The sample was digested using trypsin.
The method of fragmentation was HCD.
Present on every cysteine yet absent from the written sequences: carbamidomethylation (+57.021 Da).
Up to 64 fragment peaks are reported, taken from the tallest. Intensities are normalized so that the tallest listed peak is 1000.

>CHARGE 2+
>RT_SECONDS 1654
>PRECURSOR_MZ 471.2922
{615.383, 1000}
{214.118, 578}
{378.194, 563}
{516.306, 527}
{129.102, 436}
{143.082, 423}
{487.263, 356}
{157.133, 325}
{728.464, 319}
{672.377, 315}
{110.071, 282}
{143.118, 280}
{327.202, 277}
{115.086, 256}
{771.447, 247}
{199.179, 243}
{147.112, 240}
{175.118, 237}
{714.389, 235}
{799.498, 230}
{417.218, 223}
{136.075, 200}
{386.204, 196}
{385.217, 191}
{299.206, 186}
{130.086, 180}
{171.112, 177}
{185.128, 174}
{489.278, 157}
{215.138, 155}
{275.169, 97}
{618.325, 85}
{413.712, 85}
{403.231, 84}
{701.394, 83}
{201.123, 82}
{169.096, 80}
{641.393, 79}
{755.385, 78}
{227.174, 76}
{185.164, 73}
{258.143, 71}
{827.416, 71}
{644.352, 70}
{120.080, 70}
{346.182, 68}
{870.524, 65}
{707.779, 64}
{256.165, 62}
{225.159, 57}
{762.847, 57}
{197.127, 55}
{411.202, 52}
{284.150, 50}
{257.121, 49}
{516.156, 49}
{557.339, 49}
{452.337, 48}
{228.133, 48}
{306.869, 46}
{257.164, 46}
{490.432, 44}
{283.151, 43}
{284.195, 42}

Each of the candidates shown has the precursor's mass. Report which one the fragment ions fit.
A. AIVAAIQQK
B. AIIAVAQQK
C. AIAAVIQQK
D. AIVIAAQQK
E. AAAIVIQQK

Answer: E (AAAIVIQQK). In terms of matched b and y ions, the counts are 7 for A, 5 for B, 9 for C, 6 for D and 11 for E.

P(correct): 99%
Peak assignments:
115.086  a2
129.102  y1-18
130.086  y1-17
143.082  b2
147.112  y1
214.118  b3
256.165  internal AAI
258.143  y2-17
275.169  y2
284.195  internal AIV
299.206  a4
327.202  b4
385.217  y3-18
386.204  y3-17
403.231  y3
516.306  y4
615.383  y5
728.464  y6
799.498  y7
870.524  y8